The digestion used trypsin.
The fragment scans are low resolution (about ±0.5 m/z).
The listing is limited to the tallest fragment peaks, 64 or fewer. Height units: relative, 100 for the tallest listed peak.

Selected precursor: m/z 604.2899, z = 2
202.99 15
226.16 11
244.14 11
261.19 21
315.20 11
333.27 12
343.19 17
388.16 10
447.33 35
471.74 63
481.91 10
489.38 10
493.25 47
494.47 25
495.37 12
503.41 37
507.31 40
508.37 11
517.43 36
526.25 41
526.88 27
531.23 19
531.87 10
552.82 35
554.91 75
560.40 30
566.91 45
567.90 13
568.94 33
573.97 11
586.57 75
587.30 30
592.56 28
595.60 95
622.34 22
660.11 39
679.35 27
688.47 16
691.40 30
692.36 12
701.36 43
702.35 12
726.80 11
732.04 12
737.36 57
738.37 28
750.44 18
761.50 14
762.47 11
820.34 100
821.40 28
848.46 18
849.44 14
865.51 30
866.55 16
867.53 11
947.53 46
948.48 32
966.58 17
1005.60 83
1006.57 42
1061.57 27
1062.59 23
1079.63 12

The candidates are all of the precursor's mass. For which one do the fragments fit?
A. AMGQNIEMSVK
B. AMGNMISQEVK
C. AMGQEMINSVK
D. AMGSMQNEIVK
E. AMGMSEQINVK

Best fit: C
Per candidate, the matched b and y ions number 9 for A, 6 for B, 14 for C, 7 for D and 7 for E.

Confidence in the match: confident
Ion assignments: 820.34 -> y(7), 595.60 -> p-H2O++, 1005.60 -> y(9), 1006.57 -> y(9) isotope, 503.41 -> y(9)++, 447.33 -> y(4), 568.94 -> y(10)++, 691.40 -> y(6), 560.40 -> y(5), 821.40 -> y(7) isotope, 1061.57 -> b(10), 1062.59 -> b(10) isotope, 202.99 -> b(2), 761.50 -> b(7), 333.27 -> y(3), 692.36 -> y(6) isotope, 388.16 -> b(4)